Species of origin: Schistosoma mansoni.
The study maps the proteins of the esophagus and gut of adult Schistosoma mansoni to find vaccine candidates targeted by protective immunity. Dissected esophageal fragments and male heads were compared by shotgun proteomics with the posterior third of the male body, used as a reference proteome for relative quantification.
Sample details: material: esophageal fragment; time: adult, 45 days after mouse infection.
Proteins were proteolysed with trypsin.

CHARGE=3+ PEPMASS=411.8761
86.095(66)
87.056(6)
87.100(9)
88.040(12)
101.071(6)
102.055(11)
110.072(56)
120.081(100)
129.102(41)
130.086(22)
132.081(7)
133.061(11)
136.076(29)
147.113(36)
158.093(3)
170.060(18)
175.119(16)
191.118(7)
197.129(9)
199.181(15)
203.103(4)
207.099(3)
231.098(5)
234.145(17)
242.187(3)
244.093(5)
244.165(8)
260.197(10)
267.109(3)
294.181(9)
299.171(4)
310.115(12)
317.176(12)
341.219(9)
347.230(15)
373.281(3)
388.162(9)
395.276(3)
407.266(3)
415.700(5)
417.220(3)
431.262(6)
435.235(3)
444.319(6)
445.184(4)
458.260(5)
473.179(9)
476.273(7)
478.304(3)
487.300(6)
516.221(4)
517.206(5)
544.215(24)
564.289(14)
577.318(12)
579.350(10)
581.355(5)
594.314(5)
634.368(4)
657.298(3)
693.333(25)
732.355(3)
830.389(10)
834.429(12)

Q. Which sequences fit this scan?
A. DGHYALTELSK (prob. 0.99)

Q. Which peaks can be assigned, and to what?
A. 86.095: imm L/I; 110.072: imm H; 129.102: y1-H2O; 147.113: y1; 136.076: imm Y; 544.215: b5; 130.086: y1-NH3; 234.145: y2; 347.230: y3; 310.115: b3; 88.040: a1; 577.318: y5; 102.055: imm E; 473.179: b4; 476.273: y4; 458.260: y4-H2O; 516.221: a5; 445.184: a4; 657.298: b6

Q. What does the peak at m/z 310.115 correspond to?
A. m/z 310.115 is assigned as b3, that is, the first 3 residues (DGH), charge 1+.

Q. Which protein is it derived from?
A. Uroporphyrinogen decarboxylase (G4VSS2), residues 262 to 272.

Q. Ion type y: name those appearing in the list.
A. y1, y2, y3, y4 and y5.